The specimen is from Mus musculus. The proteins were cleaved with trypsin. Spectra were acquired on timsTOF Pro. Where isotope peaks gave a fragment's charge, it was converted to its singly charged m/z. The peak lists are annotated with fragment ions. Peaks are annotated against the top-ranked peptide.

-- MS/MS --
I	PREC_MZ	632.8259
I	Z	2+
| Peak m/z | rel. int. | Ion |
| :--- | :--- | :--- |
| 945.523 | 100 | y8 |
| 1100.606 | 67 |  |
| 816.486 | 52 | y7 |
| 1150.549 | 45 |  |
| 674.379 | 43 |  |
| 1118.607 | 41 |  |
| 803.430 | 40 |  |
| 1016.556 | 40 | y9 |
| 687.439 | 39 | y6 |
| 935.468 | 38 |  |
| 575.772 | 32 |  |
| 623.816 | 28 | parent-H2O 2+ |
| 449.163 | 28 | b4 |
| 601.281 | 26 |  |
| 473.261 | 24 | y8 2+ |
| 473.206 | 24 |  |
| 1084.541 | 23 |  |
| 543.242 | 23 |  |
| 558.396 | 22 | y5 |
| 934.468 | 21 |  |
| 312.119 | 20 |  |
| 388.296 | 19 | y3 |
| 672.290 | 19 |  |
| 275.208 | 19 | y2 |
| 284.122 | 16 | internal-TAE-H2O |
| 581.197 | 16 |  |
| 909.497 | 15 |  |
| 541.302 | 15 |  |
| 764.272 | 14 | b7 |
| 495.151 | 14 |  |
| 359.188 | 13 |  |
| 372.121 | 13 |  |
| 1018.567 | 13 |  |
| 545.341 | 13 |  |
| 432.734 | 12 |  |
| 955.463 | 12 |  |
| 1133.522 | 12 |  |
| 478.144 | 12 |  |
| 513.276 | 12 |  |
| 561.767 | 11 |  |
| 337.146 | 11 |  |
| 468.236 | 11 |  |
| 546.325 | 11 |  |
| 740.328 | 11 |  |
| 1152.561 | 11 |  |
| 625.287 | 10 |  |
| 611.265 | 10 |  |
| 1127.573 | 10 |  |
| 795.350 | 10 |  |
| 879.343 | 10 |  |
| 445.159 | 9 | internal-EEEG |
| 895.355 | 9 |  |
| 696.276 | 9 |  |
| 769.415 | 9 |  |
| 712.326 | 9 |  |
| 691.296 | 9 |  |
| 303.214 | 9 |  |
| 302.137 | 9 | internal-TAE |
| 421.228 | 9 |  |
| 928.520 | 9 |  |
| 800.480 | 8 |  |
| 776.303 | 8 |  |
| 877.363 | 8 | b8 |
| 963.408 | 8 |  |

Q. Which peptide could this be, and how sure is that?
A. M[Oxidation]TAEEEGLLKK (prob. 99%)

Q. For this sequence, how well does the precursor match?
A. Referenced to the computed m/z of 632.8263, the error is -0.6 ppm.

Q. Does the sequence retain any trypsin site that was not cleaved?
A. 1, after K10.